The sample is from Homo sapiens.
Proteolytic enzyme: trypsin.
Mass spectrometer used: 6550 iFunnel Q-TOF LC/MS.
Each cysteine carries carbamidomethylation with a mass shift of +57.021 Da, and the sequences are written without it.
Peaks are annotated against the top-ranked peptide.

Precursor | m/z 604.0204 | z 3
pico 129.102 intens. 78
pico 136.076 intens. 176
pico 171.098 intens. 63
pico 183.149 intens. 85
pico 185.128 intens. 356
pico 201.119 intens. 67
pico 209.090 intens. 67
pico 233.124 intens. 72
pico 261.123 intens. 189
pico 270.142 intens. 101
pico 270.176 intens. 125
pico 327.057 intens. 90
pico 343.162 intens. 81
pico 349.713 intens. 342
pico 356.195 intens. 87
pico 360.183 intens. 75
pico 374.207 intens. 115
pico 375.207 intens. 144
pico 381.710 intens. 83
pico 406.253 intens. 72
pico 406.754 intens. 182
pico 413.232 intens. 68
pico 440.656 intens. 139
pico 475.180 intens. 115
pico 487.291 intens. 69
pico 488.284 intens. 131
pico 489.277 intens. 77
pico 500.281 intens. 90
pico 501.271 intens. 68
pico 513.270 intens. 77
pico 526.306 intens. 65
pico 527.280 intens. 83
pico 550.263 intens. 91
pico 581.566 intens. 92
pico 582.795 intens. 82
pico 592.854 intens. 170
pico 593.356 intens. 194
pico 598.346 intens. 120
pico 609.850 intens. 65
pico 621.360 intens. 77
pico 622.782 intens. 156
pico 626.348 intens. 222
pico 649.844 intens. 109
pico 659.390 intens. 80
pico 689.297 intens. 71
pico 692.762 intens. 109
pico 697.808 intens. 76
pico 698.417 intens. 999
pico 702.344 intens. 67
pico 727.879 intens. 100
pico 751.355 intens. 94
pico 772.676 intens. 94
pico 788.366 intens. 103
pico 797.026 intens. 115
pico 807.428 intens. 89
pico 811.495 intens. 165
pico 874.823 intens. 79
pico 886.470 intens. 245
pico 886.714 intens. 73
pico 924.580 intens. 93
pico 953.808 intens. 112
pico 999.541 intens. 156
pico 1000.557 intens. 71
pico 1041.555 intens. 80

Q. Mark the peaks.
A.
  129.102 y1-H2O+
  136.076 Y immonium
  185.128 b2+
  261.123 internal PY
  343.162 internal EVGG
  349.713 y6++
  374.207 internal PYL
  406.253 y7++
  413.232 b4+
  487.291 internal PYLL
  488.284 y4+
  527.280 b6+
  592.854 y10++
  593.356 y10++ isotope
  598.346 parent-NH3+++
  626.348 b7+
  698.417 y6+
  811.495 y7+
  886.470 b9+
  924.580 y8+
  999.541 b10+

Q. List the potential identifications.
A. IAEVGGVPYLLPLVNQK
Estimated probability: 99%

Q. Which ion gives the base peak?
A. The peak at m/z 698.417 is assigned to y6+, which represents the last 6 residues (PLVNQK), charge 1+.

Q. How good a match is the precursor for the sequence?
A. Computed m/z 604.0206, giving -0.4 ppm error.

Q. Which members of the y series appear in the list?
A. y4, y6, y7, y8 and y10.

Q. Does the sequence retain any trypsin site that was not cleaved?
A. No missed cleavages.